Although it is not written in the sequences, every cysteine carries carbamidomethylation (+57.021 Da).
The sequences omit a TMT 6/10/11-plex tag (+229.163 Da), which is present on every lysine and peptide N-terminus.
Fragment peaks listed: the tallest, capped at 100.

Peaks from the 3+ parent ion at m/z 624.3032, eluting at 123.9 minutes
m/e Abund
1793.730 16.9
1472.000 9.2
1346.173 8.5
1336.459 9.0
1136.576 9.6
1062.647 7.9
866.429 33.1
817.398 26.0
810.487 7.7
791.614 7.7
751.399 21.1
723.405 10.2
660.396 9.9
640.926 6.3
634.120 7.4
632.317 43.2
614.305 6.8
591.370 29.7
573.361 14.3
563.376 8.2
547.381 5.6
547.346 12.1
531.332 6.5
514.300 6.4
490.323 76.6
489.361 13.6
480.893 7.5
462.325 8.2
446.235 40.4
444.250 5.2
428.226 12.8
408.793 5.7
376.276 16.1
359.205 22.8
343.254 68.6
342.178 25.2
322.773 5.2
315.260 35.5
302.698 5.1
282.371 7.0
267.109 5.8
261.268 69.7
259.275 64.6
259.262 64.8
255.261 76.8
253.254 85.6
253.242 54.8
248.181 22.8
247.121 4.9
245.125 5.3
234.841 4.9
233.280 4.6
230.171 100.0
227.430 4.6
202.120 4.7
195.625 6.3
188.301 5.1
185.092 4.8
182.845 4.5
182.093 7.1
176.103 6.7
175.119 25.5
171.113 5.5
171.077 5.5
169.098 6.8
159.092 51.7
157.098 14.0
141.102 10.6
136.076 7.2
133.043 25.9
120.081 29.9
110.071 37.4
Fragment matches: y1 +R = 175.119; y3 +PS = 359.205; y4 +S = 446.235; y5 +W = 632.317; y7 +GQ = 817.398; b1 +L = 343.254; b2 +F = 490.323; b3 +T = 591.370; b4 +C = 751.399; b5 +D = 866.429; y2-NH3 = 245.125; y3-NH3 = 342.178; y4-H2O = 428.226; y5-H2O = 614.305; b3-H2O = 573.361; a1 = 315.260; a2 = 462.325; a3 = 563.376; a4 = 723.405; imm(F) = 120.081; imm(C(cam)) = 133.043; imm(W) = 159.092; cleaved tag = 230.171
Top hit: LFTCDSTGQWSPSR (confidence 99%)
Modified residues: only the fixed ones; Chemical formula: C78[13C]4H124N21[15N]O26S; Precursor error: -0.2 ppm; Share of listed intensity explained: 48%; Bond coverage: 10 of 13; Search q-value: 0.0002; Organism: Mytilus galloprovincialis; Observed mass: 1869.888 Da; Stretches of unproven order: S6-T7, G8-Q9, P12-S13

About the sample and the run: The biological material was derived from Mytilus galloprovincialis. Proteolysis: trypsin. Data acquired on LTQ Orbitrap Elite.